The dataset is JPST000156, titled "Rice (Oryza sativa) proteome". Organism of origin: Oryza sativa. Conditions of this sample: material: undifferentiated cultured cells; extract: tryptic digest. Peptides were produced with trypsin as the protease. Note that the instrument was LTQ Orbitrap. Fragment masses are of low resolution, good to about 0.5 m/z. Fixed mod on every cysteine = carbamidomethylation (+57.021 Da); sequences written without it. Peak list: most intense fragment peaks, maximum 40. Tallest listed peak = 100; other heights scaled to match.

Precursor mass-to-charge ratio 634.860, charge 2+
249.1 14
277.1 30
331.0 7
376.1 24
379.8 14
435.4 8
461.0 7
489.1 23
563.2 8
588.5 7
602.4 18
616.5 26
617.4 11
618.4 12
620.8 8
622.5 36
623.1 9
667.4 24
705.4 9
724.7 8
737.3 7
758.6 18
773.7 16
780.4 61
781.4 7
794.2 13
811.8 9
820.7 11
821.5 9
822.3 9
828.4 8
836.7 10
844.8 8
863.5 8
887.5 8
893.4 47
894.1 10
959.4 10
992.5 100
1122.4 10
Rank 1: LYVLIDEIYK [99%]
Matched intensity: 56% | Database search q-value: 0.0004 | Neutral mass: 1267.705 Da
Fragment ions:
249.1  a2
277.1  b2
376.1  b3
461.0  a4
489.1  b4
602.4  b5
667.4  y5
780.4  y6
781.4  y6 M+1
828.4  b7-H2O
893.4  y7
959.4  b8
992.5  y8
1122.4  b9